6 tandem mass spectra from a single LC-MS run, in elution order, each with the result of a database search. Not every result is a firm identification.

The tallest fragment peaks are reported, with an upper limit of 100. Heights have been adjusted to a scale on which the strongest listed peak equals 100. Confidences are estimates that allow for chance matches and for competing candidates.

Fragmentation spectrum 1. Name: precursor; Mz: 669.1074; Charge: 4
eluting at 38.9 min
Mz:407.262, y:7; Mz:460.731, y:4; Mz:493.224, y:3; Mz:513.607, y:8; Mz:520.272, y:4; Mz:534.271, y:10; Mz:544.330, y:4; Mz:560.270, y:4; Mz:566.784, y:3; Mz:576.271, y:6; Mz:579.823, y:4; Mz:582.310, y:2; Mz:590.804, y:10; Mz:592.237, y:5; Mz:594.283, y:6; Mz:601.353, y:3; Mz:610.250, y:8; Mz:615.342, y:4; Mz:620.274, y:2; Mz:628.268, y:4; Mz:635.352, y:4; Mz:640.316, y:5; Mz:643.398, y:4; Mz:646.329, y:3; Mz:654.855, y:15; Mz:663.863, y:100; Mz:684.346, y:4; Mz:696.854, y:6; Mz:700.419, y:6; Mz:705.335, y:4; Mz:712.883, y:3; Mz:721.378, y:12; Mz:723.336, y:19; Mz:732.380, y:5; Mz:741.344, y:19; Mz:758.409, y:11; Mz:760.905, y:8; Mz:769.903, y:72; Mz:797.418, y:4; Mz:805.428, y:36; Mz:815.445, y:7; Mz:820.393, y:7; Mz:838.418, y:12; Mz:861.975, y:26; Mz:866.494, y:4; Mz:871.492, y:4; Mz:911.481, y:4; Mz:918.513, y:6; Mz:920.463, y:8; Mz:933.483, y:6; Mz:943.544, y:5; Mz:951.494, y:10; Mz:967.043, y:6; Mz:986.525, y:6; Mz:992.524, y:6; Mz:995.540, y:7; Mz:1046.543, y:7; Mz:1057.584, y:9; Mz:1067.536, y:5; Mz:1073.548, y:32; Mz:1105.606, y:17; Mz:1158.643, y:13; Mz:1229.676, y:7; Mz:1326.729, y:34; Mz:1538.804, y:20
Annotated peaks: 407.262 y3, 493.224 b4, 513.607 y13(3+), 576.271 b5-18, 579.823 y9(2+), 594.283 b5, 601.353 y4, 615.342 y10(2+), 654.855 y11-18(2+), 663.863 y11(2+), 700.419 y5, 721.378 y12(2+), 723.336 b6-18, 741.344 b6, 760.905 y13-18(2+), 769.903 y13(2+), 797.418 y6-18, 805.428 y14(2+), 815.445 y6, 820.393 b7-18, 838.418 b7, 861.975 y15(2+), 918.513 y16(2+), 933.483 b8-18, 943.544 y7, 951.494 b8, 967.043 y17(2+), 1046.543 b9-18, 1057.584 y8, 1158.643 y9, 1229.676 y10, 1326.729 y11, 1538.804 y13
Suggested sequence: YSEITFPILAPDPATNKDVH[Carbamidomethyl]FLK (prob. 0.55); or YSEITFPILAPDPATNKD[Carbamidomethyl]VHFLK (prob. 0.10); or other (prob. 0.35)
The fragments leave the site open.

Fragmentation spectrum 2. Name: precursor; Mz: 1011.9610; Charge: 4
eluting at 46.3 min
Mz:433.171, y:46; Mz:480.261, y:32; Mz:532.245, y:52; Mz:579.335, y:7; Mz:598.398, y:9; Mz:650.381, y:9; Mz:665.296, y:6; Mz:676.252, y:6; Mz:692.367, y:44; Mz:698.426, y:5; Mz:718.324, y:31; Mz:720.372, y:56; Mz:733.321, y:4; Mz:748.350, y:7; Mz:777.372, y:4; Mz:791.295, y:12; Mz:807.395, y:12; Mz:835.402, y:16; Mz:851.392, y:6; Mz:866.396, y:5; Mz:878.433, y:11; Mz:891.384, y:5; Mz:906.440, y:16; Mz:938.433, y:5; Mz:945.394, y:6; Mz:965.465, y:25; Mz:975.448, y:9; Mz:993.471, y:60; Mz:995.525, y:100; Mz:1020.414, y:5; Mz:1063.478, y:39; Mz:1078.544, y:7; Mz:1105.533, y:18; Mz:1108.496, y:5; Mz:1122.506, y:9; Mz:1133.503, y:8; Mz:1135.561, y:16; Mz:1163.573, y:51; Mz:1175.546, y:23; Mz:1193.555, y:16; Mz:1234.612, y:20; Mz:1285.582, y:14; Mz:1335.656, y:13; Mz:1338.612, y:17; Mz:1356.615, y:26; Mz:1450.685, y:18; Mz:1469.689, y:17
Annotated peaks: 692.367 y6, 807.395 y7, 878.433 y8, 891.384 b8-17, 975.448 y9-18, 993.471 y9, 1063.478 y20(2+), 1163.573 y11, 1175.546 b11-18, 1193.555 b11, 1234.612 y12, 1335.656 y13, 1338.612 b12-18, 1356.615 b12, 1450.685 y14, 1469.689 b13
Suggested sequence: YLGPFSENTPSYLTGEYPGDYGWDTAGLS[Formyl]ADPETFAK (prob. 0.35); or other (prob. 0.65)

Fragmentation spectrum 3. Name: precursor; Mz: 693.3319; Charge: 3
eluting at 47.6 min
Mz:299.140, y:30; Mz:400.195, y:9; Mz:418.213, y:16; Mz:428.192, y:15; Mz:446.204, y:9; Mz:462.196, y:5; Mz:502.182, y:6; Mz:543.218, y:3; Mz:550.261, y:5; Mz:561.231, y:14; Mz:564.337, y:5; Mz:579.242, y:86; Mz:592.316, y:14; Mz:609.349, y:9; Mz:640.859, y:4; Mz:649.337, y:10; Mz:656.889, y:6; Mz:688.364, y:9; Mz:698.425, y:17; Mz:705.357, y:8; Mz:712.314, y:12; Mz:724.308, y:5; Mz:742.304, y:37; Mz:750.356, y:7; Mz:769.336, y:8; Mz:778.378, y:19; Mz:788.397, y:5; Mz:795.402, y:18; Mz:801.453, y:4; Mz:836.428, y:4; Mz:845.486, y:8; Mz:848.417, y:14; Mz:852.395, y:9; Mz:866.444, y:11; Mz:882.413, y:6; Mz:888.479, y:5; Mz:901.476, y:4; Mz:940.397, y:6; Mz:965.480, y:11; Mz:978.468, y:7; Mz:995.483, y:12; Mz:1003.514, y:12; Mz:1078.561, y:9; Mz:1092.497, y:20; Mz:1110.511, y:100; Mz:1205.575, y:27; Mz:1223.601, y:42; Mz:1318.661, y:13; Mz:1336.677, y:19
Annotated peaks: 446.204 internal PGGSF, 561.231 y6-18, 579.242 y6, 592.316 b7-17, 649.337 b8-17, 742.304 y7, 778.378 b9-17, 795.402 b9, 866.444 b10, 995.483 b11, 1092.497 b12-18, 1110.511 b12, 1205.575 b13-18, 1223.601 b13, 1318.661 b14-18, 1336.677 b14
Suggested sequence: VAGNGPLGEAEDLLYPGGSFD (prob. 0.90)

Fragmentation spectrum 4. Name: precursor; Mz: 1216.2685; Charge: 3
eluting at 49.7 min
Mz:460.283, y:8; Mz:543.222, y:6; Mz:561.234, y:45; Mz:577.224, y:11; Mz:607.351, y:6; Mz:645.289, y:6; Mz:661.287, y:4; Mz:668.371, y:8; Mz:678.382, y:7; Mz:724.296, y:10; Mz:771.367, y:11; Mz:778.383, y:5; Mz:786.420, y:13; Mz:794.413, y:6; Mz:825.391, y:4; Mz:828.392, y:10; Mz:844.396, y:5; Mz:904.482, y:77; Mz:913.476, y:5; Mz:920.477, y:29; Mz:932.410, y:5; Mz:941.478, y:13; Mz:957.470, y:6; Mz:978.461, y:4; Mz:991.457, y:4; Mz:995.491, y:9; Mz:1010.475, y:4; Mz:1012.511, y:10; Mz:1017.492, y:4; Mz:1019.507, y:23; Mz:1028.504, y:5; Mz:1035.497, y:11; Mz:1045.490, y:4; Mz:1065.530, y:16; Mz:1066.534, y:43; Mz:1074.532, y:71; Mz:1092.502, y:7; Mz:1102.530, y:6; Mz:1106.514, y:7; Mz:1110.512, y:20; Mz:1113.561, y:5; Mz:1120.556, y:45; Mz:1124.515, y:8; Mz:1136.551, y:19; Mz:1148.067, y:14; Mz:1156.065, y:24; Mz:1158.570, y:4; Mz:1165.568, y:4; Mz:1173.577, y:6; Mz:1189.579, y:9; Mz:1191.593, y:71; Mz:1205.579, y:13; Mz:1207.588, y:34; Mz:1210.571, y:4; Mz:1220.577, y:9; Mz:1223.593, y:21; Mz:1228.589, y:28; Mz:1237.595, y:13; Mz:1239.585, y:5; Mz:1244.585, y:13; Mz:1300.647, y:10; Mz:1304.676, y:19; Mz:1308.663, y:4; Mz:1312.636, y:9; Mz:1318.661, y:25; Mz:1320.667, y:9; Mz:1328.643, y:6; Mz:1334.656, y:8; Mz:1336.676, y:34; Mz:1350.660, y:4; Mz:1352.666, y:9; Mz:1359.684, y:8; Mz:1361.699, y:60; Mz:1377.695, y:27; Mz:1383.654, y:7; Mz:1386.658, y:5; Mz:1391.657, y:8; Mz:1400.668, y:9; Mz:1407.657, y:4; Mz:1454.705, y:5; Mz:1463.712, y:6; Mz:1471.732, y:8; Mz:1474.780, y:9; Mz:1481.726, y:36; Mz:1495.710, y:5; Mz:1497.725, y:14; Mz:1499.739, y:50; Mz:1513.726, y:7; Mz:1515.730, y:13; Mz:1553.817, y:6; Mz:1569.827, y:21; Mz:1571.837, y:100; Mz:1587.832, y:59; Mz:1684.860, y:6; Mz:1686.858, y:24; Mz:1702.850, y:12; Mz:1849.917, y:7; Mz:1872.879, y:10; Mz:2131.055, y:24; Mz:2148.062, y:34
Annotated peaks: 460.283 y4, 577.224 internal P[Oxidation]GGSFD, 607.351 y5, 645.289 internal PEAFAE, 678.382 y6, 778.383 b9-17, 786.420 y15(2+), 904.482 y8, 978.461 b11-17, 995.491 b11, 1019.507 y9, 1065.530 y21-18(2+), 1074.532 y21(2+), 1092.502 b12-18, 1102.530 y10-18, 1110.512 b12, 1120.556 y10, 1156.065 y22(2+), 1173.577 y11-18, 1191.593 y11, 1205.579 b13-18, 1223.593 b13, 1304.676 y12, 1318.661 b14-18, 1336.676 b14, 1361.699 y13, 1474.780 y14, 1481.726 b15-18, 1499.739 b15, 1553.817 y15-18, 1571.837 y15, 1686.858 y16, 2131.055 y21-17, 2148.062 y21
Suggested sequence: VAGNGPLGEAEDLLYP[Oxidation]GGSFDPLGLATDPEAFAELK (prob. 0.70); or other (prob. 0.30)

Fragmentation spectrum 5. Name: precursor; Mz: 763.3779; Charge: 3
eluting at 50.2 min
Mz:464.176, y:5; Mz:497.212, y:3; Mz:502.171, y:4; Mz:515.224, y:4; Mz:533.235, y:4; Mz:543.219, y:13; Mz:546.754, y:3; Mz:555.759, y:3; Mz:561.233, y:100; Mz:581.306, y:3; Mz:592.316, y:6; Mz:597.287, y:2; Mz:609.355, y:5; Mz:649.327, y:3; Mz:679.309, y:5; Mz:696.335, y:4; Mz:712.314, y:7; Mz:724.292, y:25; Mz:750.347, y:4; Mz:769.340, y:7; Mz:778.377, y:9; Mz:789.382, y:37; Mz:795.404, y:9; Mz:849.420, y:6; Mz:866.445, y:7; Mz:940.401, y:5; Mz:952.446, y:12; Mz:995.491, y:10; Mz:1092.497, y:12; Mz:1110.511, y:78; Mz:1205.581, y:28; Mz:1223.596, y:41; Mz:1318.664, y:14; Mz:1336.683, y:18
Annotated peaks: 561.233 internal PGGSFD, 592.316 b7-17, 597.287 internal PLGEAE, 778.377 b9-17, 789.382 y8, 795.404 b9, 849.420 b10-17, 866.445 b10, 952.446 y9, 995.491 b11, 1092.497 b12-18, 1110.511 b12, 1205.581 b13-18, 1223.596 b13, 1318.664 b14-18, 1336.683 b14
Suggested sequence: VAGNGPLGEAEDLLYPGGSFDPL (prob. 0.90)

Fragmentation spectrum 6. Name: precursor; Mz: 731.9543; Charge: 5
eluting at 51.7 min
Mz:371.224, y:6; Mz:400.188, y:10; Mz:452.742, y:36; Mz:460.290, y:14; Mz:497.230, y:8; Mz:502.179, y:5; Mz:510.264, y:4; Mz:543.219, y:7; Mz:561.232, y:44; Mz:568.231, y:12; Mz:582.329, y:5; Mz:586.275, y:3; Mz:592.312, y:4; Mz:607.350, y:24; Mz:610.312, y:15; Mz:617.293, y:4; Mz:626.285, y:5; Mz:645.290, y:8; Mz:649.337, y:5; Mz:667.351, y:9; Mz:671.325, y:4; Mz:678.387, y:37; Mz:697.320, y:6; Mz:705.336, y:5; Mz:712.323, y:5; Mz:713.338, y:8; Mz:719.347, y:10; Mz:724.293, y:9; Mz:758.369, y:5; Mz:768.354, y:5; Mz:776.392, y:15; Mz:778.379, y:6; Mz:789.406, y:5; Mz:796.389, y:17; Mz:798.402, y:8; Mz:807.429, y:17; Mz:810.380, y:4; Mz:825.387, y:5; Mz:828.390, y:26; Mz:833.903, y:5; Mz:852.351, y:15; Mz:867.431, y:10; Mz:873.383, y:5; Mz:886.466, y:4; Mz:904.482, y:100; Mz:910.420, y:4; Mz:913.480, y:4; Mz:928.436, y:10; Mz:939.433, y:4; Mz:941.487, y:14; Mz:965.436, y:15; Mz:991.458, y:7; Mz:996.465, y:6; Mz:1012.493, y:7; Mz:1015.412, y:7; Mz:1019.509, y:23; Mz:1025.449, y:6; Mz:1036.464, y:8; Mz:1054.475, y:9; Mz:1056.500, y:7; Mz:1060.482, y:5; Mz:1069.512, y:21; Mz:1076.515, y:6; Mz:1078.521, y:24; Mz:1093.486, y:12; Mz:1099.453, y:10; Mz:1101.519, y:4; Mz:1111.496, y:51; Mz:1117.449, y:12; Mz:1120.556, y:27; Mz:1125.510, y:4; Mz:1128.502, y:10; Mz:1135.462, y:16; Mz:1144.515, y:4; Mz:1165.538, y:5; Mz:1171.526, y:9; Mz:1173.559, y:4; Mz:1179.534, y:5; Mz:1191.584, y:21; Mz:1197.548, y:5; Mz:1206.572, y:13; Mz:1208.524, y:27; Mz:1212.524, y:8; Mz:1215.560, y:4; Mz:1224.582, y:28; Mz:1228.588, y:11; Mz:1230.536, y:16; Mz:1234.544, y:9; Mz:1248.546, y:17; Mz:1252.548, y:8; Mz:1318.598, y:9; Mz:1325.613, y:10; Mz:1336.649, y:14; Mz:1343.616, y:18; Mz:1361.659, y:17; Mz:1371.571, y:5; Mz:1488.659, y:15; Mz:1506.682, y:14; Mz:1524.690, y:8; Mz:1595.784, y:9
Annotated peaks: nothing assigned
Suggested sequence: no confident match

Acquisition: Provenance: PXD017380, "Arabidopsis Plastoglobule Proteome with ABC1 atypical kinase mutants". In terms of species, the sample is from Arabidopsis thaliana. Recorded for this sample: strain: Col-0; time: 2.5 weeks growth; medium: soil, 16 hour photoperiod. Peptides were generated by digestion with trypsin. Instrument = Q Exactive.